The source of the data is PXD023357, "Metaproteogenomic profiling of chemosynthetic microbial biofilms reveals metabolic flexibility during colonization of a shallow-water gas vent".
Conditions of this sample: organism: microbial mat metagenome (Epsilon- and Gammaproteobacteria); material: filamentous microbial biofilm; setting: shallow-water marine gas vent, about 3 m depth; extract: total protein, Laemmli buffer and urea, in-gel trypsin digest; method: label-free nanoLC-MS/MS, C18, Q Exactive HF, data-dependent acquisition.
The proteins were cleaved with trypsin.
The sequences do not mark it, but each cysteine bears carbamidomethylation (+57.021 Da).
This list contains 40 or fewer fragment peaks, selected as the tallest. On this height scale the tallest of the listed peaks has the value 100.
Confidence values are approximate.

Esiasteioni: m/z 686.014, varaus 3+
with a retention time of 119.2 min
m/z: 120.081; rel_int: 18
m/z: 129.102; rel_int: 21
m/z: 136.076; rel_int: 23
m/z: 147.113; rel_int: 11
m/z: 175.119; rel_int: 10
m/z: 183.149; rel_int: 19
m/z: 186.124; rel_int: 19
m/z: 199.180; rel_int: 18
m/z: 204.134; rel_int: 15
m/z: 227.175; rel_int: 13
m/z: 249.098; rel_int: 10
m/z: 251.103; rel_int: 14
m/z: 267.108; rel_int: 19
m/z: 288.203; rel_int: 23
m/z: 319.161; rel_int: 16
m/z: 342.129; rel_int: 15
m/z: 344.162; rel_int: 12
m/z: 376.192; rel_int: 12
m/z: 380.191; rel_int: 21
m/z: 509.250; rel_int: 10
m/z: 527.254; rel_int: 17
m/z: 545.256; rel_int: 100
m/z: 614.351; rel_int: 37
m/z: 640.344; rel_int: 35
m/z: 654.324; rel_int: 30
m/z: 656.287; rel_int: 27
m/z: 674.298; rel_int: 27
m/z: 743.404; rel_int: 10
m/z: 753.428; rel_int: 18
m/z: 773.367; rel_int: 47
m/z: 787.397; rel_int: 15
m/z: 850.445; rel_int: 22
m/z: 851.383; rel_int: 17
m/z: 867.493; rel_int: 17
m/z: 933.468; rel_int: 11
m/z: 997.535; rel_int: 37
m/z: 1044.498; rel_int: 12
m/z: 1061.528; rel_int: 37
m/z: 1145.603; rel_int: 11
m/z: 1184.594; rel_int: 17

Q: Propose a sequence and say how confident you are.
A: EHIFILTGTGDVVEPEDGK, 0.99

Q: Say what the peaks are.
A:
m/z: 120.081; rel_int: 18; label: imm(F)
m/z: 129.102; rel_int: 21; label: y1-H2O
m/z: 136.076; rel_int: 23; label: ?
m/z: 147.113; rel_int: 11; label: y1
m/z: 175.119; rel_int: 10; label: ?
m/z: 183.149; rel_int: 19; label: ?
m/z: 186.124; rel_int: 19; label: y2-H2O
m/z: 199.180; rel_int: 18; label: internal-IL-CO
m/z: 204.134; rel_int: 15; label: y2
m/z: 227.175; rel_int: 13; label: internal-IL
m/z: 249.098; rel_int: 10; label: b2-H2O
m/z: 251.103; rel_int: 14; label: ?
m/z: 267.108; rel_int: 19; label: b2
m/z: 288.203; rel_int: 23; label: ?
m/z: 319.161; rel_int: 16; label: y3
m/z: 342.129; rel_int: 15; label: internal-PED
m/z: 344.162; rel_int: 12; label: ?
m/z: 376.192; rel_int: 12; label: ?
m/z: 380.191; rel_int: 21; label: b3
m/z: 509.250; rel_int: 10; label: b4-H2O
m/z: 527.254; rel_int: 17; label: ?
m/z: 545.256; rel_int: 100; label: y5
m/z: 614.351; rel_int: 37; label: ?
m/z: 640.344; rel_int: 35; label: b5
m/z: 654.324; rel_int: 30; label: ?
m/z: 656.287; rel_int: 27; label: y6-H2O
m/z: 674.298; rel_int: 27; label: y6
m/z: 743.404; rel_int: 10; label: ?
m/z: 753.428; rel_int: 18; label: b6
m/z: 773.367; rel_int: 47; label: y7
m/z: 787.397; rel_int: 15; label: ?
m/z: 850.445; rel_int: 22; label: ?
m/z: 851.383; rel_int: 17; label: ?
m/z: 867.493; rel_int: 17; label: ?
m/z: 933.468; rel_int: 11; label: ?
m/z: 997.535; rel_int: 37; label: ?
m/z: 1044.498; rel_int: 12; label: ?
m/z: 1061.528; rel_int: 37; label: ?
m/z: 1145.603; rel_int: 11; label: ?
m/z: 1184.594; rel_int: 17; label: b11